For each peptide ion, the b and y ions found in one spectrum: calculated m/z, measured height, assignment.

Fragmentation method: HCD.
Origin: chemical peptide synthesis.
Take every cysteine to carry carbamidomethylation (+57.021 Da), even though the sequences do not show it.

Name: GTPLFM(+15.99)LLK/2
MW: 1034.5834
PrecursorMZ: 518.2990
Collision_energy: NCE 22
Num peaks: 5
159.08 5 b2
439.26 100 y7 2+
667.38 3 y5
780.47 1 y6
877.52 10 y7

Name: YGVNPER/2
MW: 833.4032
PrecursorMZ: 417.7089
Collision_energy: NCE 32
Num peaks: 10
175.12 31 y1
221.09 40 b2
258.13 1 y4 2+
304.16 3 y2
320.16 6 b3
401.21 65 y3
434.20 2 b4
515.26 68 y4
614.33 31 y5
671.35 100 y6

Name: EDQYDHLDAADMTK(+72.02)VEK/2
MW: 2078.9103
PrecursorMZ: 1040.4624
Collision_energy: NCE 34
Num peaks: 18
147.11 100 y1
245.08 24 b2
276.16 93 y2
373.14 44 b3
375.22 74 y3
575.34 46 y4
676.39 23 y5
788.28 51 b6
807.43 44 y6
901.37 68 b7
1016.40 33 b8
1064.53 33 y9
1087.43 32 b9
1158.47 39 b10
1179.56 53 y10
1273.50 46 b11
1292.64 24 y11
1505.58 65 b13

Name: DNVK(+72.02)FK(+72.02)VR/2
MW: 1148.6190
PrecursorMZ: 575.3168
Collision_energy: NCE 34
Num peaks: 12
175.12 33 y1
230.08 63 b2
274.19 11 y2
329.15 10 b3
411.25 5 y5 2+
460.78 3 y6 2+
474.30 27 y3
529.26 2 b4
621.37 100 y4
821.49 89 y5
920.56 28 y6
975.51 1 b7

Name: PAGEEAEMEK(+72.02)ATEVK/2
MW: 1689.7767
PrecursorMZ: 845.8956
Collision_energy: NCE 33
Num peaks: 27
147.11 71 y1
169.10 100 b2
226.12 70 b3
246.18 46 y2
355.16 74 b4
375.22 15 y3
476.27 47 y4
484.20 42 b5
504.26 21 y8 2+
547.31 52 y5
555.24 30 b6
572.74 10 b10 2+
608.26 6 b11 2+
684.28 28 b7
747.42 48 y6
815.32 19 b8
876.47 48 y7
944.37 21 b9
1007.51 73 y8
1136.55 54 y9
1144.48 9 b10
1207.59 82 y10
1215.52 8 b11
1336.63 49 y11
1465.67 7 y12
1522.69 61 y13
1593.73 31 y14

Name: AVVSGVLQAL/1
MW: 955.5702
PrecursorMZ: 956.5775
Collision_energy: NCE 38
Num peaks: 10
132.10 13 y1
171.11 49 b2
203.14 3 y2
270.18 38 b3
331.20 5 y3
357.21 34 b4
414.23 100 b5
444.28 1 y4
513.30 25 b6
626.39 4 b7

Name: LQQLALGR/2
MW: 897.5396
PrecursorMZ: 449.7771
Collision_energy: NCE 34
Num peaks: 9
175.12 26 y1
232.14 15 y2
242.15 29 b2
345.22 18 y3
370.21 6 b3
416.26 40 y4
529.35 46 y5
657.40 100 y6
785.46 10 y7

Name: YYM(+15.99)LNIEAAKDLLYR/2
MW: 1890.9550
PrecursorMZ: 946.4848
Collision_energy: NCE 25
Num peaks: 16
175.12 19 y1
338.18 16 y2
451.27 19 y3
474.17 54 b3
564.35 40 y4
679.38 25 y5
701.30 18 b5
783.42 100 y13 2+
814.38 42 b6
864.95 52 y14 2+
878.51 18 y7
949.55 58 y8
1078.59 94 y9
1191.67 20 y10
1305.72 38 y11
1418.80 18 y12

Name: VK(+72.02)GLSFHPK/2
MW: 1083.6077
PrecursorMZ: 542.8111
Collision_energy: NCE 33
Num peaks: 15
147.11 15 y1
244.17 34 y2
300.19 22 b2
357.21 12 b3
381.22 10 y3
469.76 2 b8 2+
470.30 1 b4
493.28 25 y8 2+
528.29 4 y4
615.32 17 y5
728.41 8 y6
785.43 100 y7
841.46 5 b7
938.51 6 b8
985.55 20 y8

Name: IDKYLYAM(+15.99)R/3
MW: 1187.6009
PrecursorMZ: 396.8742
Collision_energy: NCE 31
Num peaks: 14
175.12 40 y1
197.10 3 y3 2+
229.12 5 b2
278.63 5 y4 2+
322.15 23 y2
357.21 13 b3
393.19 100 y3
480.75 10 y7 2+
520.28 50 b4
538.27 8 y8 2+
556.25 90 y4
633.36 12 b5
669.34 70 y5
832.40 63 y6

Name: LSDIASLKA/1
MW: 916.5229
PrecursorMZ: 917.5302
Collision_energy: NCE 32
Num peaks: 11
201.12 23 b2
218.15 49 y2
316.15 100 b3
331.23 16 y3
418.27 24 y4
429.23 13 b4
489.30 23 y5
500.27 18 b5
587.30 19 b6
602.39 21 y6
717.41 8 y7

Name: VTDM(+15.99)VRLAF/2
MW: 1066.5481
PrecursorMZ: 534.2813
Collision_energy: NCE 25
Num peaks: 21
166.09 34 y1
201.12 47 b2
237.12 14 y2
316.15 6 b3
350.21 4 y3
359.68 5 b6 2+
376.71 2 y6 2+
416.22 17 b7 2+
434.22 14 y7 2+
451.74 36 b8 2+
463.19 9 b4
484.75 37 y8 2+
506.31 24 y4
562.25 4 b5
605.38 17 y5
718.36 11 b6
752.41 16 y6
831.44 15 b7
867.44 100 y7
902.48 27 b8
968.49 47 y8

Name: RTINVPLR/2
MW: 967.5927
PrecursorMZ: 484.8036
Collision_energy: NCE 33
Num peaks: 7
175.12 100 y1
385.26 12 y3
584.35 56 b5
598.37 12 y5
711.45 19 y6
794.49 38 b7
812.50 38 y7

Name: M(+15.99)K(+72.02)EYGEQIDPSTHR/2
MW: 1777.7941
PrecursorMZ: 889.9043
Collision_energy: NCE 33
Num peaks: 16
175.12 17 y1
312.18 6 y2
348.16 28 b2
413.23 3 y3
477.20 24 b3
597.31 100 y5
640.26 4 b4
712.34 12 y6
816.39 2 y13 2+
825.42 8 y7
953.48 10 y8
954.39 2 b7
1082.52 5 y9
1139.54 25 y10
1302.61 22 y11
1431.65 12 y12